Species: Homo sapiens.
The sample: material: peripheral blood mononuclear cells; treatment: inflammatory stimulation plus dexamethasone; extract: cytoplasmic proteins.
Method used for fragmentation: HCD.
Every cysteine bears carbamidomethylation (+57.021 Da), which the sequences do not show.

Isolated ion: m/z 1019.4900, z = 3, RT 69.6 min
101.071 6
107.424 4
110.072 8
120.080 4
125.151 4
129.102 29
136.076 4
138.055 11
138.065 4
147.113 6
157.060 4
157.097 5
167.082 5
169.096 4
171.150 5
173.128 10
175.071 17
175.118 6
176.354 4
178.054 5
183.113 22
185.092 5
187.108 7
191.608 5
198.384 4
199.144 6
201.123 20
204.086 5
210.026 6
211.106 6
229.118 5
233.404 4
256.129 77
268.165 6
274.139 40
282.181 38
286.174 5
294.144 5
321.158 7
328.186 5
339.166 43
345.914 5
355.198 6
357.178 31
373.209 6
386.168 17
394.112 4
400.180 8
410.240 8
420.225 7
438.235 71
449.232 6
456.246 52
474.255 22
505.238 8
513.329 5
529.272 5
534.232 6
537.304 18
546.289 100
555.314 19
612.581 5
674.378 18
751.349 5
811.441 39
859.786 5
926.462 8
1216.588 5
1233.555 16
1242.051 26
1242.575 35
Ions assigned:
ion	m/z
y1	147.113
y4	449.232
y5	546.289
y6	674.378
y7	811.441
y8	926.462
y22^2+	1242.051
b2	175.071
b3	274.139
b4	373.209
b5	474.255
y1-18	129.102
y22-17^2+	1233.555
b2-18	157.060
b3-18	256.129
b4-18	355.198
b5-18	456.246
b6-18	555.314
int PS-28	157.097
int PS-18	167.082
int SV-18	169.096
int VV-28	171.150
int VT-28	173.128
int VT-18	183.113
int PS	185.092
int SV	187.108
int VV	199.144
int VT	201.123
int SVV-18	268.165
int SVV	286.174
int PSSN	386.168
int PSNT	400.180
Imm-Q	101.071
Imm-H	110.072
Imm-F	120.080
Imm-Y	136.076
Peptide matches:
1. SSVVTVPSSNFGTQTYTCNVDHKPSNTK picked at isotope +1 0.85
2. anything else 0.15
Theoretical neutral mass: 3054.4353 Da; Intensity explained: 62%; Backbone bonds with an ion: 11 of 27; Protein match: Immunoglobulin heavy constant gamma 2 (IGHG2, P01859); Position in protein: 66-93